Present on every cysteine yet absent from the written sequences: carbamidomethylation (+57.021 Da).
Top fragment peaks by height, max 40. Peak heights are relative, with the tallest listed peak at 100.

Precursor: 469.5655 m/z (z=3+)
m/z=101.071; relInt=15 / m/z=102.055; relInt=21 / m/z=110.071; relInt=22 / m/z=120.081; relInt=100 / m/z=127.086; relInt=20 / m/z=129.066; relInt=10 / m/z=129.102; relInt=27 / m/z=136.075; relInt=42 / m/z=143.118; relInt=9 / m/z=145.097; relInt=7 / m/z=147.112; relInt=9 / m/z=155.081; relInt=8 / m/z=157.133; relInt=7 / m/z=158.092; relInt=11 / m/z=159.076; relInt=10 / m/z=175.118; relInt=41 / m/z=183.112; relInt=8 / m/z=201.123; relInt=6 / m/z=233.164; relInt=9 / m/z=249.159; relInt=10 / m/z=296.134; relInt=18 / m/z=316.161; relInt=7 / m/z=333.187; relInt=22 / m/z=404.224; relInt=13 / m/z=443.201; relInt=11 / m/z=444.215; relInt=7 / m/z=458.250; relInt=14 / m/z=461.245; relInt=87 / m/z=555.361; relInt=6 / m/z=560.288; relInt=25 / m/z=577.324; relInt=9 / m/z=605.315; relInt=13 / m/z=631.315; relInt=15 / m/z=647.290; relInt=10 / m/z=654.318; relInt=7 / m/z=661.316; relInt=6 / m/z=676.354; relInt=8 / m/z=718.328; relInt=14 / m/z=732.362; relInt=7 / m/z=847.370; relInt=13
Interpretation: ASHFFGAEVGAGTR
Conf.: almost certain
Mods: none | Elemental formula: C62H91N19O19 | Intensity explained: 61% | Backbone bonds with an ion: 10 of 13 | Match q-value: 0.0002 | Protein match: Oxidoreductase (PHATRDRAFT_17487, B7FPF9) | Residues: 168-181 | Observed mass: 1405.675 Da
Interpreted peaks: 101.071 = internal GA-CO; 102.055 = imm E; 110.071 = imm H; 120.081 = imm F; 129.066 = internal GA; 158.092 = y_1-NH3; 159.076 = b_2; 175.118 = y_1; 296.134 = b_3; 316.161 = y_3-NH3; 333.187 = y_3; 404.224 = y_4; 443.201 = b_4; 444.215 = y_5-NH3; 461.245 = y_5; 647.290 = b_6; 718.328 = b_7; 847.370 = b_8
Another precursor seems to contribute: RFPGFATAGEQAR (3+, m/z 469.91): 458.250 = b_4; 605.315 = b_5; 631.315 = y_6; 676.354 = b_6; 732.362 = y_7

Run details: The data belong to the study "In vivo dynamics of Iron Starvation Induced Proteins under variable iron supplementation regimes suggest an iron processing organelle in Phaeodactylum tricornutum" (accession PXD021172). Species of origin: Phaeodactylum tricornutum. Experimental condition: material: cells. The proteins had been digested by trypsin. The experiment used Q Exactive Plus as its mass spectrometer.